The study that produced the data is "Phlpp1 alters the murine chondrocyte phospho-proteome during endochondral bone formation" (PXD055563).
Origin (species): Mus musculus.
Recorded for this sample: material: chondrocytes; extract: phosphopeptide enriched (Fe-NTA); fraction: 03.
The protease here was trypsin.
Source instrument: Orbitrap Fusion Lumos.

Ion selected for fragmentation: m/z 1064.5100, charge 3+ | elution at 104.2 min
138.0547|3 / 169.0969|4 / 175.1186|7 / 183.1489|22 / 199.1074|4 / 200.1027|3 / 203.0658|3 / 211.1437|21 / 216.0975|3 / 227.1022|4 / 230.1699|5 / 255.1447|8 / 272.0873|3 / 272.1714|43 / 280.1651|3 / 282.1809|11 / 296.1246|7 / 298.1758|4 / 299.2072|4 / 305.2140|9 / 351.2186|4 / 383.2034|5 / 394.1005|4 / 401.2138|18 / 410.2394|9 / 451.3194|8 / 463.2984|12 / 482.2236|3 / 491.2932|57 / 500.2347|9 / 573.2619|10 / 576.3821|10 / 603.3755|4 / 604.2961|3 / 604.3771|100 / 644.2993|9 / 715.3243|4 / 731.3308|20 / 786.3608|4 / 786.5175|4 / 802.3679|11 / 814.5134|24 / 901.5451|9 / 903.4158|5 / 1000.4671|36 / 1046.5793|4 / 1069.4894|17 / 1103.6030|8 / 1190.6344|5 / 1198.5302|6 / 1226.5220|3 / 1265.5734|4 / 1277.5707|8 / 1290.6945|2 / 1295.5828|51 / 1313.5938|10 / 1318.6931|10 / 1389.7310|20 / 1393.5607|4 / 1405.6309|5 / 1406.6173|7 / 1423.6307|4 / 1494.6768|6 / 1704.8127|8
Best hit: (tmtpro)-WIPLSSDSQAPLAQPES(ph)PTASAGDEPR
Conf.: 99%
PTMs: a TMTpro tag on the N-terminus and phosphorylation on S17 | Monoisotopic mass: 3190.5144 Da | Backbone bonds with an ion: 18 of 26 | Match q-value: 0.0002 | Observed mass: 3190.508 Da | Residues the ladder does not order: P3-L4, S6-D7, P11-Q14, P15-S17, G23-D24
Annotated peaks: 604.3771: b2 | 491.2932: b1 | 1295.5828: y13-H3PO4 | 272.1714: y2 | 1000.4671: y10 | 814.5134: b4 | 183.1489: internal-IP-CO | 211.1437: internal-IP | 731.3308: y7 | 1389.7310: b10 | 401.2138: y3 | 1069.4894: y11-H3PO4 | 463.2984: a1 | 802.3679: y8 | 282.1809: internal-APL | 576.3821: a2 | 1318.6931: b9 | 573.2619: y5 | 500.2347: internal-PLSSD | 410.2394: internal-QAPL | 644.2993: y6 | 305.2140: whole tag | 901.5451: b5 | 1704.8127: y17-H3PO4 | 1103.6030: b7 | 255.1447: y2-NH3 | 175.1186: y1 | 1198.5302: y12-H3PO4 | 1494.6768: y15-H3PO4 | 1190.6344: b8 | 903.4158: y9 | 383.2034: y3-H2O | 394.1005: internal-PES(ph) | 1393.5607: y13 | 786.5175: a4 | 169.0969: internal-AP | 1423.6307: y14-H3PO4 | 227.1022: internal-PE | 199.1074: internal-PT | 298.1758: internal-PLS | 216.0975: internal-SQ | 203.0658: internal-SD | 200.1027: internal-QA | 280.1651: internal-PLS-H2O | 1290.6945: a9